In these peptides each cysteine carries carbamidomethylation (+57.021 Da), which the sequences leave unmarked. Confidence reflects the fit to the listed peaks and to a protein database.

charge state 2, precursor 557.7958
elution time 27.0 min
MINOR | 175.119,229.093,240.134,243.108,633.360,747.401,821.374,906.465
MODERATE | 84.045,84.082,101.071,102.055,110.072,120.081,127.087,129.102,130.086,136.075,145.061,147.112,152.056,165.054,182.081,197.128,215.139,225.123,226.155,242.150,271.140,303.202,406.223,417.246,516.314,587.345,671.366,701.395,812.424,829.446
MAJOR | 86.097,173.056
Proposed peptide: (+43.01)-EIQNAVNGVK, 0.99
Modified residues: carbamylation on the N-terminus | Molecular formula: C46H79N15O17 | Calculated mass: 1113.5778 Da | Error: -0.7 ppm | Protein match: Clusterin (CLU, P10909) | Protein positions: 45-54 | Taxon: Homo sapiens | Measured neutral mass: 1113.577 Da | Residues the ladder does not order: G8-V9
Peak labels: immonium L/I = 86.097, b1 = 173.056, y1 = 147.112, a1 = 145.061, y7 = 701.395, immonium E = 102.055, y4 = 417.246, y1-18 = 129.102, immonium K-17 = 84.082, y8-17 = 812.424, immonium Q = 101.071, immonium E-18 = 84.045, y5 = 516.314, y6 = 587.345, y1-17 = 130.086, y3 = 303.202, int IQ = 242.150, y8 = 829.446, int VNG = 271.140, int QN = 243.108

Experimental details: The biological material was derived from Homo sapiens. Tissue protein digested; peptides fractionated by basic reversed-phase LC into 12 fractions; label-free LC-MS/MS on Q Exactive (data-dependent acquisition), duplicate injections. Conditions of this sample: material: lung tissue; clinical group: adjacent non-tumor lung; method: label-free LC-MS/MS, Q Exactive, basic reversed-phase fractionation; fraction: bRPLC fraction 05. Digestion enzyme: trypsin. Fragmented using HCD.